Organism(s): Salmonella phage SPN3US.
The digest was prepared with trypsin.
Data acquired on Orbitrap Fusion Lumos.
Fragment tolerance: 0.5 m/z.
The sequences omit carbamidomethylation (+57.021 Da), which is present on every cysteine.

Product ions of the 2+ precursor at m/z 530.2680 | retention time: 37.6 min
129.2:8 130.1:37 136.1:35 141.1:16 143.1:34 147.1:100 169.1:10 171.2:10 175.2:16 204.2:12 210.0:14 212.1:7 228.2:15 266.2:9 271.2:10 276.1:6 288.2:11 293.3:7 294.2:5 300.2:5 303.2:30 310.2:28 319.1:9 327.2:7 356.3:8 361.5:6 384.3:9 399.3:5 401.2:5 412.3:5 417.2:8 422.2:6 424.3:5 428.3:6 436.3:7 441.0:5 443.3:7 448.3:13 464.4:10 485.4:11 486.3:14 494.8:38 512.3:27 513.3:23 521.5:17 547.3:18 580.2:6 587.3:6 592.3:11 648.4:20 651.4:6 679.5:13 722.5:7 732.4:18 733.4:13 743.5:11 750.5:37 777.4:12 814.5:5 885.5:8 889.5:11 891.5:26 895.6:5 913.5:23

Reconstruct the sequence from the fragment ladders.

Precursor m/z = 530.2680, charge = 2+, neutral mass = 1058.521 Da.

y ladder (C-terminus first), start = water + proton (19.018):
y1 147.1: +128.1 = K/Q
y2 310.2: +163.1 = Y
y ion 889.5: +579.3 = a stretch that the mass alone does not identify
Last y ion to whole peptide (MH+): 170.0 = possibly A + V, or G + L/I (order not shown)

Starting from a proton (1.007), the b series reads from the N-terminus:
b2 171.2: +170.2 = possibly A + V, or G + L/I (order not shown)
b3 228.2: +57.0 = G
b4 327.2: +99.0 = V
b5 464.4: +137.2 = H
b6 592.3: +127.9 = K/Q
b7 679.5: +87.2 = S
b8 750.5: +71.0 = A
b9 913.5: +163.0 = Y
Final b -> MH+ less water: 128.0 = K/Q

Combined: [gap 170.2]GVH(K/Q)SAY(K/Q). These steps give only the mass of each gap.

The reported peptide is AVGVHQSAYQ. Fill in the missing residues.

AV accounts for the 170.2 gap (calc. 170.106).
The whole peptide comes to 1058.515 Da, against 1058.521 measured.

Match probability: 0.99
Peak labels: 129.2 [y1-H2O]; 130.1 [y1-NH3]; 136.1 [imm Y]; 143.1 [a2]; 147.1 [y1]; 171.2 [b2]; 228.2 [b3]; 310.2 [y2]; 327.2 [b4]; 464.4 [b5]; 494.8 [y9^2]; 521.5 [precursor-H2O^2]; 592.3 [b6]; 651.4 [a7]; 679.5 [b7]; 722.5 [a8]; 732.4 [b8-H2O]; 750.5 [b8]; 814.5 [y7-H2O]; 885.5 [a9]; 889.5 [y8]; 895.6 [b9-H2O]; 913.5 [b9]